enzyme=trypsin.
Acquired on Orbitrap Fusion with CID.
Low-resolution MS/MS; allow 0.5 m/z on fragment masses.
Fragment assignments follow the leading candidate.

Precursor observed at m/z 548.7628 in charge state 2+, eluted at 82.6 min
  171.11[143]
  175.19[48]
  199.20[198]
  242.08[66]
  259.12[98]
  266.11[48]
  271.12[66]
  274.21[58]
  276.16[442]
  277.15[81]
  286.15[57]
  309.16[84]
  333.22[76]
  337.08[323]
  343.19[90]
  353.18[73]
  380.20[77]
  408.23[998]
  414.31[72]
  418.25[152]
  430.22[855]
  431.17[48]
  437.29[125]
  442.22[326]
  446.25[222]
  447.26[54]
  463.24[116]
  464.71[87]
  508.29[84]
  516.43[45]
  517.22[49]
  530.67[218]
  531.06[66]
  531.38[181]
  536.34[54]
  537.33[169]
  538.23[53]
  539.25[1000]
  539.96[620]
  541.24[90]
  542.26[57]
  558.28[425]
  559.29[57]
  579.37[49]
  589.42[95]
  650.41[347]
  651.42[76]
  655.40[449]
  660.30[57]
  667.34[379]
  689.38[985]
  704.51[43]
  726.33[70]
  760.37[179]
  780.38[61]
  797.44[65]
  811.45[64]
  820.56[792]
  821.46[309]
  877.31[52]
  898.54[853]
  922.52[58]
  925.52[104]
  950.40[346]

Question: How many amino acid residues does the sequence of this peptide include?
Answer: Peptide length = 10 residues.

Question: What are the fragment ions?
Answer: 333.22 [y2] | 430.22 [y3] | 558.28 [y4] | 689.38 [y5] | 760.37 [y6] | 464.71 [y8^2+] | 266.11 [b3] | 337.08 [b4] | 408.23 [b5] | 539.25 [b6] | 667.34 [b7] | 950.40 [b9] | 541.24 [y4-NH3] | 309.16 [a4] | 380.20 [a5] | 539.96 [precursor-H2O^2+] | 431.17 [y3 iso1] | 559.29 [y4 iso1]

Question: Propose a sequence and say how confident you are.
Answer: [Gln->pyro-Glu]-QGPAAMQPWK
Reliability: firm, 99%
Alternatives: none found

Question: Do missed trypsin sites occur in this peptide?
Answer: Zero.

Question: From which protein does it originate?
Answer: Enoyl reductase (ER) domain-containing protein (AB1Y20_014474, A0AB34IGV4), residues 173 to 182 (shared; other genes: 1).

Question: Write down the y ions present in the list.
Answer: y2, y3, y4, y5, y6 and y8.

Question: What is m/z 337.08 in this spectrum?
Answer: The annotation at m/z 337.08 is b4, which stands for the first 4 residues (QGPA), charge 1+.